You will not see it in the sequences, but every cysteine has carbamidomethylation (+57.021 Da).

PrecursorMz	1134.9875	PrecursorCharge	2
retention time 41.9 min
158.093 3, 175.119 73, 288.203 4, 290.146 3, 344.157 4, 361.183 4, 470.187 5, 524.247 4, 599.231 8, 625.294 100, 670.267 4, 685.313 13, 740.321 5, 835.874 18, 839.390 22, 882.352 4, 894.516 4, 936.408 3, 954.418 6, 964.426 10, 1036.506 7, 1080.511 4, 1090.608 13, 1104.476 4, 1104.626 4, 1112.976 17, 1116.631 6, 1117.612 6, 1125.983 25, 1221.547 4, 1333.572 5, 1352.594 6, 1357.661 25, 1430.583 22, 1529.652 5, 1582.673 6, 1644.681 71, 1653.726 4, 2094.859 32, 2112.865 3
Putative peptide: [Gln->pyro-Glu]-QTEQEATEMQRDVDTYADR, probability 0.99
PTMs: cyclisation to pyroglutamate on the N-terminus; Chemical formula: C91H141N27O39S; Theoretical neutral mass: 2267.9601 Da; Precursor mass error: +0.2 ppm; Protein match: Slr0848 protein (slr0848, Q55436); Protein's organism: Synechocystis sp.
Peak annotations:
- y5, 625.294
- y1, 175.119
- b14, 1644.681
- b18, 2094.859
- prec-18^2, 1125.983
- y7, 839.390
- b12, 1430.583
- y14^2, 835.874
- y11^2, 685.313
- y16^2, 964.426
- b5, 599.231
- y8, 954.418
- y11-17, 1352.594
- y13-17, 1582.673
- b4, 470.187
- y6, 740.321
- b13, 1529.652
- b6, 670.267
- b8-18, 882.352
- y4, 524.247
- y10-17, 1221.547
- y3-17, 344.157
- y3, 361.183
- y14-17, 1653.726
- y1-17, 158.093
- y2, 290.146
- y8-18, 936.408

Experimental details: Species of origin: Synechocystis sp. PCC 6803 substr. GT-I. Experimental condition: strain: PCC 6803 substrain GT-I; material: cells; medium: BG-11; setting: turbidostat photobioreactor, artificial day-night light regime, 7% CO2. Proteolysis was carried out with trypsin. Instrument used: Q Exactive HF. Fragmentation used: HCD.